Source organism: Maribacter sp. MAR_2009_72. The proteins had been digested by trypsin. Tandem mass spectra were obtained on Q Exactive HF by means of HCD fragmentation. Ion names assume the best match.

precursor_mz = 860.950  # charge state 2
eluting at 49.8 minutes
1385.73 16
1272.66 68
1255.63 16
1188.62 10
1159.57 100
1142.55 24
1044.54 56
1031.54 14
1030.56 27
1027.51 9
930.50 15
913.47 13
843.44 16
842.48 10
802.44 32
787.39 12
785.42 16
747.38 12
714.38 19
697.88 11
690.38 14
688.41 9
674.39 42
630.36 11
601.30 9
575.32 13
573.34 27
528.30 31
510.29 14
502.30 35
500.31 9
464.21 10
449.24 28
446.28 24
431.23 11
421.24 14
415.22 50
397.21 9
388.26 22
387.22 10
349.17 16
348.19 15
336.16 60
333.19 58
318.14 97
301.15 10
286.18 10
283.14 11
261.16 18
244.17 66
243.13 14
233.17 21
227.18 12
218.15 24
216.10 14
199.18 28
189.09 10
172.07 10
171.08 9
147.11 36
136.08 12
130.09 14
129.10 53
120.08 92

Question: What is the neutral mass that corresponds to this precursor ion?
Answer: Evaluating 2 × (m/z − 1.00728) gives 1719.885 Da.

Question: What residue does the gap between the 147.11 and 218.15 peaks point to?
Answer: Observed difference: 71.04. Matching residue: alanine (A). Residue mass: 71.04.

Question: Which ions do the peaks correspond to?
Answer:
120.08	imm. F
129.10	y1-H2O+
130.09	y1-NH3+
147.11	y1+
171.08	b2-H2O+
172.07	int. NG
189.09	b2+
199.18	int. LL-CO
218.15	y2+
227.18	int. LL
233.17	int. FL-CO
261.16	int. FL
283.14	int. QTA-H2O
301.15	int. QTA
318.14	b3-H2O+
336.16	b3+
348.19	int. SFL
388.26	y4+
421.24	a4+
431.23	b4-H2O+
449.24	b4+
502.30	y5+
573.34	y6+
674.39	y7+
785.42	y8-NH3+
802.44	y8+
913.47	y9-NH3+
930.50	y9+
1027.51	y10-NH3+
1044.54	y10+
1142.55	y11-NH3+
1159.57	y11+
1255.63	y12-NH3+
1272.66	y12+
1385.73	y13+

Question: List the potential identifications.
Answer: TSFLLDNQQTANGLAK (99%)

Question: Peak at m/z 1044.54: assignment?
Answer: That's y10+ at m/z 1044.54, in other words the last 10 residues (NQQTANGLAK), charge 1+.